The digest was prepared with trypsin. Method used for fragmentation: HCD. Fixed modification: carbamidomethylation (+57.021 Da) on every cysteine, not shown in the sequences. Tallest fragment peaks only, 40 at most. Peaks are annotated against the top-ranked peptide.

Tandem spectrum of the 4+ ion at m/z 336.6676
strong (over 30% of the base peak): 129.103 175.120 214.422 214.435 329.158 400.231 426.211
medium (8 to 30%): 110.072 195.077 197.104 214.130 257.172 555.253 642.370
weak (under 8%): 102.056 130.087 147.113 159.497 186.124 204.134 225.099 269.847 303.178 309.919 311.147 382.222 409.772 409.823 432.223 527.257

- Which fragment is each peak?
  Imm-E: 102.06
y1: 175.12
internal GK: 186.12
b2-NH3: 197.10
b2: 214.13
y2: 303.18
b3-H2O: 311.15
b3: 329.16
y3-H2O: 382.22
y3: 400.23
b4: 426.21
a5: 527.26
b5: 555.25
y6: 642.37

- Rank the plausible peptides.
  GRDPEM[Oxidation]GGKPQR (prob. 99%)

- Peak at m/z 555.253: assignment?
  The ion b5 accounts for m/z 555.253: the first 5 residues (GRDPE), charge 1+.

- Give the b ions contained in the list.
  b2, b3, b4 and b5.